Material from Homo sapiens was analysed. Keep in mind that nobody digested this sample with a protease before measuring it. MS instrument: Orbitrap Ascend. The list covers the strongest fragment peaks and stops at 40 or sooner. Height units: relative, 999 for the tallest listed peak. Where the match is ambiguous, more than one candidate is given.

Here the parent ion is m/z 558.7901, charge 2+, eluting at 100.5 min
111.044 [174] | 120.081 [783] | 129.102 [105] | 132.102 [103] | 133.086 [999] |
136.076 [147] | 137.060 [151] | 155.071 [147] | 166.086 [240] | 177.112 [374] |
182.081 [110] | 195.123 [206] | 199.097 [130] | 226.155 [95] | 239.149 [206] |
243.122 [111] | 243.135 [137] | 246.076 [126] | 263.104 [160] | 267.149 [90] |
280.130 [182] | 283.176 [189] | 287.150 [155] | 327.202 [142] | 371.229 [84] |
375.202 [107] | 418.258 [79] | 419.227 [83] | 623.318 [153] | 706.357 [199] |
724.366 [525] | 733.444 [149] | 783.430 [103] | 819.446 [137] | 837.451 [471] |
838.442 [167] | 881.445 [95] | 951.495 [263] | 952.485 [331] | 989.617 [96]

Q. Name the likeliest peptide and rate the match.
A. KPYSFTINF
Confidence: 99%

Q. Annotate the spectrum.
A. y1+ = 166.086, y2+ = 280.130, b2+ = 226.155, b5+ = 623.318, b6+ = 724.366, b7+ = 837.451, b7++ = 419.227, b8+ = 951.495, y2-NH3+ = 263.104, y3-H2O+ = 375.202, b6-H2O+ = 706.357, b7-H2O+ = 819.446, imm F = 120.081, imm Y = 136.076